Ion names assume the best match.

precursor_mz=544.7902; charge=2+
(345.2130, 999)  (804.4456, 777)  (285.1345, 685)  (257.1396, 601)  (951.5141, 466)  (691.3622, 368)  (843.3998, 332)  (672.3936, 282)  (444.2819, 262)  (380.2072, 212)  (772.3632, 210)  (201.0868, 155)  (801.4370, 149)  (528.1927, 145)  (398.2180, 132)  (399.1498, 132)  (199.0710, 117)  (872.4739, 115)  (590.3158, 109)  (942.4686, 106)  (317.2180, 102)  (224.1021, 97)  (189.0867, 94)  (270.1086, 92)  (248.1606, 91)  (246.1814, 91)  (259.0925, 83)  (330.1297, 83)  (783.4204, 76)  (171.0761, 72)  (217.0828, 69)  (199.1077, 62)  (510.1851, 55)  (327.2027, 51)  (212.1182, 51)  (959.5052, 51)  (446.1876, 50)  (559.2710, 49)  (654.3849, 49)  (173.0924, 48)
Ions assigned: int EA-CO 173.0924; int EA 201.0868; y2 246.1814; a2 257.1396; b2 285.1345; y3 317.2180; b3-H2O 380.2072; b3 398.2180; y6 590.3158; y7 691.3622; b7 772.3632; y8 804.4456; b8 843.3998; b9 942.4686; y9 951.5141
Likeliest peptide: HFITGSEAVK, probability 0.99
Molecular formula: C49H77N13O15
Calculated mass: 1087.5662 Da
Mass error: -0.3 ppm
Explained intensity: 57%
Cleavages seen: 7 of 9
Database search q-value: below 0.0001
Protein match: Ferredoxin oxidoreductase alpha subunit (forA1, O67254)
Protein positions: 34-43
Precursor neutral mass: 1087.566 Da
Probable second peptide in the scan: ESAEEVVPTK (2+), giving b2 217.0828; y2 248.1606; y3 345.2130; y4 444.2819; y6 672.3936; y7 801.4370; y8 872.4739; y9 959.5052

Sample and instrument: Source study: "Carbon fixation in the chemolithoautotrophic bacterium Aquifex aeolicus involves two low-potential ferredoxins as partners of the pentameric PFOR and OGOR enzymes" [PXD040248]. Organism(s): Aquifex aeolicus. Conditions of this sample: strain: VF5; material: cells; medium: SME mineral medium with thiosulfate under H2/CO2; time: late exponential phase; extract: total protein extract (5% SDS), S-Trap digestion. The digest was prepared with trypsin. The measurements used Q Exactive as the mass spectrometer and HCD for fragmentation.